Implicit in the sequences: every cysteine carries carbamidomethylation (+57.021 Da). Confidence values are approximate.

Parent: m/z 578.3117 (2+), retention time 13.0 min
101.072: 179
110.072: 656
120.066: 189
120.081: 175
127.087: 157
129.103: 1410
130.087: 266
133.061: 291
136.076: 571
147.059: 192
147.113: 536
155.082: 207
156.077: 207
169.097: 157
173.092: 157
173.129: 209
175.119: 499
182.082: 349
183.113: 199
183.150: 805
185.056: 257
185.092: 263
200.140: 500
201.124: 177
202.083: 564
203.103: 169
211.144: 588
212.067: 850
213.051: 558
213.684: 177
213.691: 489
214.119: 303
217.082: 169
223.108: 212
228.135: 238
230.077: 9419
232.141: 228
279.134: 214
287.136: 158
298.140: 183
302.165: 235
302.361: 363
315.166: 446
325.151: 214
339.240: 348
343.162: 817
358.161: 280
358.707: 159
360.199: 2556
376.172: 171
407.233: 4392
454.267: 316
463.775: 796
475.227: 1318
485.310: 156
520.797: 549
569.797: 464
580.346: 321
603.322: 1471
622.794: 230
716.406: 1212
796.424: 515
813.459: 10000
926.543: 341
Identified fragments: 175.12 y(1), 232.14 y(2), 360.20 y(3), 475.23 y(4), 603.32 y(5), 302.17 y(5)++, 716.41 y(6), 358.71 y(6)++, 813.46 y(7), 407.23 y(7)++, 926.54 y(8), 463.78 y(8)++, 520.80 y(9)++, 230.08 b(2), 343.16 b(3), 796.42 b(7), 212.07 b(2)-H2O, 213.05 b(2)-NH3, 325.15 b(3)-H2O, 202.08 a(2), 315.17 a(3), 569.80 p-NH3++, 183.15 internal LP-CO, 200.14 internal NL-CO, 211.14 internal LP, 228.14 internal NL, 339.24 internal PLK, 454.27 internal PLKD, 101.07 immonium Q
ID: DNLPLKDQGR (very strong, 99%)
PTMs: none | Formula: C48H82N16O17 | Monoisotopic mass: 1154.6044 Da | Bonds covered: 9 of 9 | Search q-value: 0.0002 | Protein: Patatin-like phospholipase family protein (JBJ86_13590, A0AAN5PIS8)

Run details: Sample from Legionella pneumophila. Sucrose gradient membrane fractionation into 12 fractions, optional 8 M urea extraction, SDS-PAGE, in-gel trypsin/chymotrypsin digestion; Easy-nLC 1200 reversed phase 57 or 87 min gradient, Q Exactive HF data-dependent HCD. The protease used was trypsin. Fragmentation technique: HCD.